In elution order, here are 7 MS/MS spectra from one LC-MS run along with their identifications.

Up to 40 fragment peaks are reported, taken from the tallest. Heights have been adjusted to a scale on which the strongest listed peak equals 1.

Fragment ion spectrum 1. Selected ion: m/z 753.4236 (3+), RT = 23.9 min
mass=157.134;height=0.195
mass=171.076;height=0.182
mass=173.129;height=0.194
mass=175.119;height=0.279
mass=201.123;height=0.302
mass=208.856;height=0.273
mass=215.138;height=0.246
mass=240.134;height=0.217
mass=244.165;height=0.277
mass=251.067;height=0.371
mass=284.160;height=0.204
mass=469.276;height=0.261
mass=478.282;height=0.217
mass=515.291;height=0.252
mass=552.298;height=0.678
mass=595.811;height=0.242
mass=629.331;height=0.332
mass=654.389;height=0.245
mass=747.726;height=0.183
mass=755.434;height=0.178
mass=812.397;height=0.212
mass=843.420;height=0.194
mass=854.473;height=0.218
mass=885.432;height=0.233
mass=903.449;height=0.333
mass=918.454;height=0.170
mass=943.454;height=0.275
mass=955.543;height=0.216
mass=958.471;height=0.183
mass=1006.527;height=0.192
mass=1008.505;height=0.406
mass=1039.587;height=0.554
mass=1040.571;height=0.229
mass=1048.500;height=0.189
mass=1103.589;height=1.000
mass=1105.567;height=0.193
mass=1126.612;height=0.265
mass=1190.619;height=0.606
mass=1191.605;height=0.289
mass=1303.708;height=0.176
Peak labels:
1006.527 → y9
1103.589 → y10 +P
552.298 → y10²⁺
1190.619 → y11 +S
595.811 → y11²⁺
1303.708 → y12 +L
654.389 → b7
755.434 → b8 +T
955.543 → b10 +VT
478.282 → b10²⁺
918.454 → y8-NH3
1039.587 → y10-CH4SO
1126.612 → y11-CH4SO
469.276 → b10-H2O²⁺
157.134 → a2
Candidate peptides:
  ALKNAGVTVTLSPAQM[+15.9949]GNTLKK, 0.90
PTMs: oxidation on M16
Molecular formula: C97H172N28O31S
Protein match: Succinate--CoA ligase [ADP/GDP-forming] subunit alpha, mitochondrial (PMEA_00009878, A0AAU9WRS0)
Observed mass: 2257.249 Da

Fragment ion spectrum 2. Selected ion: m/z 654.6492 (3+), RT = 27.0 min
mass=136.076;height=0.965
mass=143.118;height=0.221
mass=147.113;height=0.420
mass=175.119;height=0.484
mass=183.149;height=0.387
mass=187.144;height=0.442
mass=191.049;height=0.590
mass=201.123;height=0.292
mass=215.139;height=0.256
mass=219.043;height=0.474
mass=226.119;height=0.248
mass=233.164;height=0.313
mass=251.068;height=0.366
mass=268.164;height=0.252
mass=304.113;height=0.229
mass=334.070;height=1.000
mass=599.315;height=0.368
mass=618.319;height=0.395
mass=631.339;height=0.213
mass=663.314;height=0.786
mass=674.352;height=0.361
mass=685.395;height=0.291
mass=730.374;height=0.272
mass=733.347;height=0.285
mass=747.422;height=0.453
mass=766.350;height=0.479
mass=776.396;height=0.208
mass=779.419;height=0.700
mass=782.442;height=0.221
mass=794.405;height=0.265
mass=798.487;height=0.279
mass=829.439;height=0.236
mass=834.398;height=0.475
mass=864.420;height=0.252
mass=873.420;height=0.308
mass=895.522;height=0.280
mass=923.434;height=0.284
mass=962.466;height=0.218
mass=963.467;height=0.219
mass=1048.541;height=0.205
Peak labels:
147.113 → y1 +K
663.314 → y6
776.396 → y7 +I
1048.541 → y10 +SGK
674.352 → y13²⁺ +GIE
779.419 → y15²⁺ +PL
219.043 → b2 +DC
334.070 → b3 +D
599.315 → y6-CH4SO
747.422 → y15-CH4SO²⁺
191.049 → a2
268.164 → internal-PLG
Candidate peptides:
  DCDAPLGIESGKIPNSAM[+15.9949]K, 0.90
Protein match: F5/8 type C domain-containing protein (PMEA_00001637, A0AAU9WC68)
Observed mass: 1960.926 Da

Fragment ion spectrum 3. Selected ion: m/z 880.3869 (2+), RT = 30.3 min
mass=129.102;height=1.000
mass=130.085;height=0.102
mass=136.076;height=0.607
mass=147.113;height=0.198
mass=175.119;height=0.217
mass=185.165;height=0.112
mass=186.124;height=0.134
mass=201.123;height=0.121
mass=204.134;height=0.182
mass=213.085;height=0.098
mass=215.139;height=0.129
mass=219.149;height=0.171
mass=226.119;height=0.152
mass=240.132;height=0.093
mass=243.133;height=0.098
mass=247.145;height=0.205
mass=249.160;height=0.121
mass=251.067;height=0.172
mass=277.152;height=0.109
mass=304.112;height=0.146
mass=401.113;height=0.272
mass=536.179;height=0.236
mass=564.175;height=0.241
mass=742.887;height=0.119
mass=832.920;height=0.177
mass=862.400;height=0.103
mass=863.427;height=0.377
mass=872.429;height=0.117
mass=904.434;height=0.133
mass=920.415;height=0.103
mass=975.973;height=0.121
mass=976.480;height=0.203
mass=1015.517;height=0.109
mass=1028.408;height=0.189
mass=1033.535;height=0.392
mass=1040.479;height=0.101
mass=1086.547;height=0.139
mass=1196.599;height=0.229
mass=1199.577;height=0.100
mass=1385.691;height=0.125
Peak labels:
147.113 → y1 +K
204.134 → y2 +G
863.427 → y8
1033.535 → y10 +GI
1196.599 → y11 +Y
401.113 → b4
564.175 → b5 +Y
129.102 → y1-H2O
130.085 → y1-NH3
186.124 → y2-H2O
1015.517 → y10-H2O
213.085 → a2
536.179 → a5
136.076 → imm Y
Candidate peptides:
  [-17.0265]-QECGYYGIGKEECLGK, 0.90
Observed mass: 1758.759 Da

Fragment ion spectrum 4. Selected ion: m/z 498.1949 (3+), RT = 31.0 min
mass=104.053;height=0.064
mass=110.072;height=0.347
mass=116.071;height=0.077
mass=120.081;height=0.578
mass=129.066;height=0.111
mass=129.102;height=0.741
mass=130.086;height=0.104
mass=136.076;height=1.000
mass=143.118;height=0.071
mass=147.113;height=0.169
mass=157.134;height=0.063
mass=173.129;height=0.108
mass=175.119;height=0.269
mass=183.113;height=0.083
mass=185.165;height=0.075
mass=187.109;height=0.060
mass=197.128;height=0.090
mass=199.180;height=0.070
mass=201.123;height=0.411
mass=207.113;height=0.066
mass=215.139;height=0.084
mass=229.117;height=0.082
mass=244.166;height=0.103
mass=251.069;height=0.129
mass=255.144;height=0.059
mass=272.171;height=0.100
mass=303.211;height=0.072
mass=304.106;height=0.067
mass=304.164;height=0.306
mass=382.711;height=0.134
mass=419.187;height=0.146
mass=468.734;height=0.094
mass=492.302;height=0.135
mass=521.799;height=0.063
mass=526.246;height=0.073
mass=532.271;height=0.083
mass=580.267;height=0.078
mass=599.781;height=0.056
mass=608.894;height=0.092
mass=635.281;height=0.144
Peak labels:
175.119 → y1 +R
304.164 → y2 +E
419.187 → y3 +D
532.271 → y4 +I
635.281 → y5 +C
129.066 → b2 +GA
104.053 → imm M
136.076 → imm Y
Candidate peptides:
  GAYTCMCQCIDER, 0.90
Observed mass: 1491.563 Da

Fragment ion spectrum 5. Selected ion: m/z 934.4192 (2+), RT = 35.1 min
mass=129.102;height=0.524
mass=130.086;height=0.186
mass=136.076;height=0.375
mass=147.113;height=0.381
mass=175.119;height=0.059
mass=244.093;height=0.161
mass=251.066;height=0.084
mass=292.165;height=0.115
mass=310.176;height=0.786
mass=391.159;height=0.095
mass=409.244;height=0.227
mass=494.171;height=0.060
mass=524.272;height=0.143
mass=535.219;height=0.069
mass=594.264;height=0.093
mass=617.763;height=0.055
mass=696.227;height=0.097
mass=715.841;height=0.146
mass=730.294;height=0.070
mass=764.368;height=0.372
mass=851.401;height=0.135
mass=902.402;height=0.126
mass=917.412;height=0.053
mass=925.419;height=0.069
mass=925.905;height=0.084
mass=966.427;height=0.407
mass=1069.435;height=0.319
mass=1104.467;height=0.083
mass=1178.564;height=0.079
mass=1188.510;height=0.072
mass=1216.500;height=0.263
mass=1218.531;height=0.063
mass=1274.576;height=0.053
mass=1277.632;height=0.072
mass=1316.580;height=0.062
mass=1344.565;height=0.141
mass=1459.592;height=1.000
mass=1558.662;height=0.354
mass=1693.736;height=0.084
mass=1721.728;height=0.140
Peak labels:
147.113 → y1 +K
310.176 → y2 +Y
409.244 → y3 +V
524.272 → y4 +D
902.402 → y7 +CFQ
1104.467 → y9 +SD
1274.576 → y11 +GI
715.841 → y12²⁺ +R
594.264 → b5
764.368 → b7 +GI
851.401 → b8 +S
966.427 → b9 +D
1069.435 → b10 +C
535.219 → b10²⁺
1216.500 → b11 +F
1344.565 → b12 +Q
1459.592 → b13 +D
730.294 → b13²⁺
1558.662 → b14 +V
1721.728 → b15 +Y
129.102 → y1-H2O
130.086 → y1-NH3
292.165 → y2-H2O
1188.510 → a11
1693.736 → a15
925.419 → prec-H2O²⁺
925.905 → prec-NH3²⁺
244.093 → internal-QD
391.159 → internal-FQD
494.171 → internal-DCFQ
136.076 → imm Y
Candidate peptides:
  [-17.0265]-QNPDRGISDCFQDVYK, 0.90
Observed mass: 1866.824 Da

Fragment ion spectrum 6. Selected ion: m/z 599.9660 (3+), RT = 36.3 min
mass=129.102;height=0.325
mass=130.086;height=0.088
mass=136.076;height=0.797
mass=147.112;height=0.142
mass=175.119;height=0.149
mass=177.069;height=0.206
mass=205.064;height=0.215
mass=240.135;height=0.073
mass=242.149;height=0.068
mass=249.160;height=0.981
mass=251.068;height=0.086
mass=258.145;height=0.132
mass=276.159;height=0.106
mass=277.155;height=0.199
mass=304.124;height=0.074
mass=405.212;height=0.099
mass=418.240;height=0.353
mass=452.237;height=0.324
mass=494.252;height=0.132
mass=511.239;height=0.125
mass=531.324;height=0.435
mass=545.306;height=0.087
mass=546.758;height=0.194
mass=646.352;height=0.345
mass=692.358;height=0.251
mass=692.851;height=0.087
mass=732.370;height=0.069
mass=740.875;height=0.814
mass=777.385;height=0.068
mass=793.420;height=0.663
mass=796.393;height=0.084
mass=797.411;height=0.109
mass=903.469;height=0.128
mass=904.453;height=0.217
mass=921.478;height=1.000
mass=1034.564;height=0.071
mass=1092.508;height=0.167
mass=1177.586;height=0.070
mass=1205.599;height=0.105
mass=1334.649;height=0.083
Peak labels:
147.112 → y1 +K
276.159 → y2 +E
692.358 → y11²⁺
740.875 → y12²⁺ +P
494.252 → y12³⁺
797.411 → y13²⁺ +I
205.064 → b2 +TC
129.102 → y1-H2O
130.086 → y1-NH3
258.145 → y2-H2O
732.370 → y12-NH3²⁺
177.069 → a2
Candidate peptides:
  TCIPSFREEFQAIEK, 0.90
Observed mass: 1796.876 Da

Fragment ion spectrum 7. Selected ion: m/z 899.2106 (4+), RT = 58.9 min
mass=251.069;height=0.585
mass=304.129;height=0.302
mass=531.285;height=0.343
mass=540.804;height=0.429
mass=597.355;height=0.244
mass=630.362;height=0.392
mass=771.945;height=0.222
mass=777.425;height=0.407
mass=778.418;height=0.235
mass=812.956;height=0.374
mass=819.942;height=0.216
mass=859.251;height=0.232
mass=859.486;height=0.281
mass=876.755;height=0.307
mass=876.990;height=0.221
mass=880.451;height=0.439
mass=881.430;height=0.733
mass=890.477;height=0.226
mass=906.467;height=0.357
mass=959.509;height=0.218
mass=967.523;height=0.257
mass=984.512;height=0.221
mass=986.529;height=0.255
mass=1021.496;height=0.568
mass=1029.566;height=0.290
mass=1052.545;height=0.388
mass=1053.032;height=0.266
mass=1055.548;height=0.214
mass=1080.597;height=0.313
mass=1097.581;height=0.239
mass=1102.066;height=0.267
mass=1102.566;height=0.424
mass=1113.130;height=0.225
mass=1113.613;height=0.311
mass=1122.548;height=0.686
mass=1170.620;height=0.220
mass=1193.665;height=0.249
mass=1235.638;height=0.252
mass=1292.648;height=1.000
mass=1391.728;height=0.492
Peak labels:
531.285 → y4
630.362 → y5 +V
777.425 → y6 +F
906.467 → y7 +E
1021.496 → y8 +D
1122.548 → y9 +T
1235.638 → y10 +L
1292.648 → y11 +G
1391.728 → y12 +V
967.523 → b8
1080.597 → b9 +L
540.804 → b9²⁺
597.355 → b10²⁺ +I
819.942 → b14²⁺
1102.066 → b19²⁺
1102.566 → b19²⁺+i
Candidate peptides:
  RKPDEIVELILDNCYSTNVVGLTDEFVNLER, 0.90
Observed mass: 3592.813 Da

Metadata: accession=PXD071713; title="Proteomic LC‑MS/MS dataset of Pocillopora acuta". This sample is of Pocillopora acuta origin. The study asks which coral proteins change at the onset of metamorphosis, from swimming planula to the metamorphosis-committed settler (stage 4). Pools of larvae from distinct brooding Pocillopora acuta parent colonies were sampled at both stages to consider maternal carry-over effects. The protein sample was treated with trypsin for digestion. Acquisition: HCD on Q Exactive HF.